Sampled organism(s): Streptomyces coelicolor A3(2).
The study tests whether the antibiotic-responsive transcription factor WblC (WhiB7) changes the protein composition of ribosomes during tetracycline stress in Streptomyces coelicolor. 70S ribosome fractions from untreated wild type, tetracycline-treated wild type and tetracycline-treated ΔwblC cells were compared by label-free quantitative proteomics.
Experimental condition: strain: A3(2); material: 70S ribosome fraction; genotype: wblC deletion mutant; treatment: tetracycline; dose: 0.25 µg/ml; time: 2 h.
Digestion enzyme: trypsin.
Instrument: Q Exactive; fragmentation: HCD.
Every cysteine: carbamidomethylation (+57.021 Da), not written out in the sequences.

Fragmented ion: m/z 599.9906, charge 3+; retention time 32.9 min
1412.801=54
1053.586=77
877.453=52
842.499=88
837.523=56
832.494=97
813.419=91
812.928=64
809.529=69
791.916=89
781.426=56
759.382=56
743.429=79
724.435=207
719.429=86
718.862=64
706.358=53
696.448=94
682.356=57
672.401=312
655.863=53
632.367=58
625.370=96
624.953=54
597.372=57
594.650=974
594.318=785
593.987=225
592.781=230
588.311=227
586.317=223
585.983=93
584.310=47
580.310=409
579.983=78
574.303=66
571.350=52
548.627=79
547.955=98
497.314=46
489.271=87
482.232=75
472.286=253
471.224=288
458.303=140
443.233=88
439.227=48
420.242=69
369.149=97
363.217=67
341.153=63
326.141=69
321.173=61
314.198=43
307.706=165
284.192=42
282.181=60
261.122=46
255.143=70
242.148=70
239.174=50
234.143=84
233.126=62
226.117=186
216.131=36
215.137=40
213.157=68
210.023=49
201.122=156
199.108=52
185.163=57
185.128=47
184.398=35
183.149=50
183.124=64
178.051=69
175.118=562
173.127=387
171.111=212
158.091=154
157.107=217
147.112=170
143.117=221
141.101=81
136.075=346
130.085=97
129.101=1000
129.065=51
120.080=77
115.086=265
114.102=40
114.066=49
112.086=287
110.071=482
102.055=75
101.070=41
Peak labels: y1 +R at 175.118, y4 +LVA at 458.303, y5++ +R at 307.706, y14+++ at 547.955, b4 at 471.224, b5 +L at 584.310, b10++ at 592.781, y1-H2O at 157.107, y1-NH3 at 158.091, y5-NH3 at 597.372, y11-NH3++ at 655.863, b12-NH3++ at 718.862, a4 at 443.233, p-H2O+++ at 593.987, p-NH3+++ at 594.318, int(LVA) at 284.192, imm. E at 102.055, imm. R-NH3 at 112.086, p-NH3+++ isotope at 594.650
Candidate: RANELREEADRLVAR 90%
Modifications: none
Formula: C73H128N28O25
Theoretical neutral mass: 1796.9605 Da
Error: -5.9 ppm
Matched intensity: 34%
Backbone bonds with an ion: 6 of 14
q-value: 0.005
Residues whose order the peaks leave open: A2-E4, R6-D10, L12-A14